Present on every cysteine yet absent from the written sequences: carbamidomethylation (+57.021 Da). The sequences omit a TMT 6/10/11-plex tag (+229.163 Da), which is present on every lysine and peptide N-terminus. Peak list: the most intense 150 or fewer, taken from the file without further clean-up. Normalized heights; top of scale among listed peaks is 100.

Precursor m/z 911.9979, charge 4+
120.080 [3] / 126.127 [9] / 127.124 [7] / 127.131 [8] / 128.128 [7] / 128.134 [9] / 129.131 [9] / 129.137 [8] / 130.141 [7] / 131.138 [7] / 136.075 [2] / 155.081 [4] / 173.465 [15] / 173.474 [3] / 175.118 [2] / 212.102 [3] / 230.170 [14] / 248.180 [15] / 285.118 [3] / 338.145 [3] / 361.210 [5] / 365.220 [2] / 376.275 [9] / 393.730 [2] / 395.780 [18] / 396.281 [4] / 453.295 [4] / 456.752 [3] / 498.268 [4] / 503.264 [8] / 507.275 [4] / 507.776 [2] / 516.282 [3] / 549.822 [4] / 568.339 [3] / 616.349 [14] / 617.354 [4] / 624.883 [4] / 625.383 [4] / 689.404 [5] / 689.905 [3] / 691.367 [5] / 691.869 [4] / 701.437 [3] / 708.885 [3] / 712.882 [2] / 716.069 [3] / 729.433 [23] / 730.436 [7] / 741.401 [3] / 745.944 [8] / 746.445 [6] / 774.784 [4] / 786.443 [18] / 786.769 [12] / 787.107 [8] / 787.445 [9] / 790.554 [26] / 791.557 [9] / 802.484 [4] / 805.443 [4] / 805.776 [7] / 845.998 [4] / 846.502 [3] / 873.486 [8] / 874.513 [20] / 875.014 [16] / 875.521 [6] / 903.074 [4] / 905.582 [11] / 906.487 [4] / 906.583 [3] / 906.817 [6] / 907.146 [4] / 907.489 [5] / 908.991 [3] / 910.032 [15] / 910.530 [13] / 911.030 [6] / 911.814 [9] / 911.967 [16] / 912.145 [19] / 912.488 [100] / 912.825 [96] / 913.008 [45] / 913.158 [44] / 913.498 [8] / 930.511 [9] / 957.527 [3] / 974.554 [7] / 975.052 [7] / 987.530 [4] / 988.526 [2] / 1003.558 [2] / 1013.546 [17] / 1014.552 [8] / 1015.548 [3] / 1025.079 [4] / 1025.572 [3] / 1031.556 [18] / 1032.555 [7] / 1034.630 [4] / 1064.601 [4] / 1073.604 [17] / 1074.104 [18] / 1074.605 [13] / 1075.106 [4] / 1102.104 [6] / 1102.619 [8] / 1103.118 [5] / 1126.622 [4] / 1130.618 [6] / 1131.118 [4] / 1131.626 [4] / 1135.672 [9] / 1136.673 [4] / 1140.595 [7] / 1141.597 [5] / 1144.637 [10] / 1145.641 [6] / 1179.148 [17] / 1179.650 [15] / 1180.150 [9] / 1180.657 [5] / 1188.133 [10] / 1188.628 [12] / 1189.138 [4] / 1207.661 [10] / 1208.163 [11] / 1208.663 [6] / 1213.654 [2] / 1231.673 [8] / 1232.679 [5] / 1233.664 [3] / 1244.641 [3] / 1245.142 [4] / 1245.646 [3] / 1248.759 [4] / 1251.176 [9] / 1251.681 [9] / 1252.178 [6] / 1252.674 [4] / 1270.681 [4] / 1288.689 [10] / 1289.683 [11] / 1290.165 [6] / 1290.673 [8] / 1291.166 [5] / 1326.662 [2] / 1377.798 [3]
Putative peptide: TGDLLGSGTISGPGGPTEAGSLLEITEN(deam)GKK
Reliability: 0.99
Precursor error: -3.8 ppm
Intensity explained: 54%
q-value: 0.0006
Protein's organism: Chaetomium thermophilum
Neutral mass: 3643.962 Da
Stretches of unproven order: T1-D3, G6-S7, G29-K30
Ions assigned: y1 (376.275) | y3 (790.554) | y3(2+) (395.780) | y4 (905.582) | y4(2+) (453.295) | y5 (1034.630) | y6 (1135.672) | y6(2+) (568.339) | y7 (1248.759) | y7(2+) (624.883) | y8 (1377.798) | y8(2+) (689.404) | y9(2+) (745.944) | y10(2+) (802.484) | y11(2+) (845.998) | y12(2+) (874.513) | y13(2+) (910.032) | y14(2+) (974.554) | y15(2+) (1025.079) | y16(2+) (1073.604) | y16(3+) (716.069) | y17(2+) (1102.104) | y18(2+) (1130.618) | y19(2+) (1179.148) | y20(2+) (1207.661) | y20(3+) (805.443) | y21(2+) (1251.176) | b3 (503.264) | b4 (616.349) | b5 (729.433) | b7 (873.486) | b8 (930.511) | b9 (1031.556) | b10 (1144.637) | b11 (1231.673) | b12 (1288.689) | y16-H2O(2+) (1064.601) | b9-H2O (1013.546) | b10-H2O (1126.622) | b11-H2O (1213.654) | b12-H2O (1270.681) | a5 (701.437) | a9 (1003.558) | int(GP) (155.081) | int(GPG) (212.102) | intact tag (230.170) | tag reporter (126.127) | tag reporter (127.124) | tag reporter (127.131) | tag reporter (128.128) | tag reporter (128.134) | tag reporter (129.131) | tag reporter (129.137) | tag reporter (130.141) | tag reporter (131.138) | y3(2+) iso1 (396.281) | b4 iso1 (617.354) | y7(2+) iso1 (625.383) | y8(2+) iso1 (689.905) | b5 iso1 (730.436) | y9(2+) iso1 (746.445) | y3 iso1 (791.557) | y20(3+) iso1 (805.776) | y11(2+) iso1 (846.502) | y12(2+) iso1 (875.014) | y12(2+) iso2 (875.521) | y4 iso1 (906.583) | y13(2+) iso1 (910.530) | y13(2+) iso2 (911.030) | y14(2+) iso1 (975.052) | b9-H2O iso1 (1014.552) | b9-H2O iso2 (1015.548) | b9 iso1 (1032.555) | y16(2+) iso1 (1074.104) | y16(2+) iso2 (1074.605) | y16(2+) iso3 (1075.106) | y18(2+) iso1 (1131.118) | y18(2+) iso2 (1131.626) | y6 iso1 (1136.673) | b10 iso1 (1145.641) | y19(2+) iso1 (1179.650) | y19(2+) iso2 (1180.150) | y19(2+) iso3 (1180.657) | y20(2+) iso1 (1208.163) | y20(2+) iso2 (1208.663) | b11 iso1 (1232.679) | y21(2+) iso1 (1251.681) | y21(2+) iso2 (1252.178) | y21(2+) iso3 (1252.674) | b12 iso1 (1289.683)

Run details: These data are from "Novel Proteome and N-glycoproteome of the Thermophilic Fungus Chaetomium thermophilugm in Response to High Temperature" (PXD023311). The sample derives from Thermochaetoides thermophila. The sample: strain: CGMCC 3.17990; material: mycelium; medium: CCM medium; time: 3 days growth; temperature: 30, 50 and 55 °C mixed in one TMT set; fraction: 18. Protein cleavage by trypsin. Mass spectrometer Q Exactive Plus, fragmentation HCD.